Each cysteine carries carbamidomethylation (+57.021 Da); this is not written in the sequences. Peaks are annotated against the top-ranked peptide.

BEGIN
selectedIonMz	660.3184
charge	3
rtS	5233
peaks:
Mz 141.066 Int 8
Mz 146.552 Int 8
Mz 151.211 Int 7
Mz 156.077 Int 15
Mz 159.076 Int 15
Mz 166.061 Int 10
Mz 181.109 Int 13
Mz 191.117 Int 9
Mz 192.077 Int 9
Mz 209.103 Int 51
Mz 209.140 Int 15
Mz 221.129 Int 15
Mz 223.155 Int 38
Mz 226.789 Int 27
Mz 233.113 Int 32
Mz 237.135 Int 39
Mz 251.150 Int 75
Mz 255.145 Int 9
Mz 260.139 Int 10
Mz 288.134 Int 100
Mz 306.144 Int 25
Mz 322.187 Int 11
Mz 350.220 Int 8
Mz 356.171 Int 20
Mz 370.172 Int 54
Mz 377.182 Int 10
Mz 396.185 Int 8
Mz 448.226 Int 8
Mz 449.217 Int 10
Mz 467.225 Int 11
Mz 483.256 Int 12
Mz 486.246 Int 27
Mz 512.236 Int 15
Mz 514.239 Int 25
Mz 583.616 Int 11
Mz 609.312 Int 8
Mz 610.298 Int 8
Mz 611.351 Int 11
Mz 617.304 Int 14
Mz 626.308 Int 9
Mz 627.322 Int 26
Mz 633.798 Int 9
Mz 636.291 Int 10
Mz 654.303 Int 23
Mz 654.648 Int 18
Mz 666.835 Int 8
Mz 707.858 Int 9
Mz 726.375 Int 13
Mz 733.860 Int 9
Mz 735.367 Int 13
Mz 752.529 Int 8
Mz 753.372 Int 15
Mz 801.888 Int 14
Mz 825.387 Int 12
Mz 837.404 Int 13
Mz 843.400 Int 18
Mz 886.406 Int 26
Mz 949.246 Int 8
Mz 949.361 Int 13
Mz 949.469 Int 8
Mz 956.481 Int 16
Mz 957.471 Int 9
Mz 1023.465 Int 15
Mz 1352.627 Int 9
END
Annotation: 233.113 y2 +VD, 370.172 y3 +H, 483.256 y4 +L, 611.351 y5 +K, 726.375 y6 +D, 886.406 y7 +C, 1023.465 y8 +H, 512.236 y8++, 1352.627 y11 +SEL, 801.888 y13++ +HL, 837.404 y14++ +A, 159.076 b2 +GT, 306.144 b3 +F, 377.182 b4 +A, 514.239 b5 +H, 627.322 b6 +L, 843.400 b8 +SE, 956.481 b9 +L, 141.066 b2-H2O, 288.134 b3-H2O, 609.312 b6-H2O, 825.387 b8-H2O, 486.246 a5, 654.648 precursor-NH3+++, 181.109 internal AH-CO, 209.103 internal AH, 209.140 internal HV-CO, 223.155 internal HL-CO, 237.135 internal HV, 251.150 internal HL, 322.187 internal AHL, 350.220 internal LHV, 356.171 internal FAH, 467.225 internal HLSE
Match: GTFAHLSELHCDKLHVD
Conf.: 99%
PTMs: only the fixed ones
Theoretical neutral mass: 1977.9367 Da
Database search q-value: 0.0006
Observed mass: 1977.933 Da

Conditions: This one is from Rattus norvegicus. Recorded for this sample: strain: Wistar; material: cerebrospinal fluid extracellular vesicles; extract: size-exclusion EV isolation, RIPA lysis, tryptic digest. Digestion enzyme: trypsin. What were the spectra measured on? Q Exactive HF-X.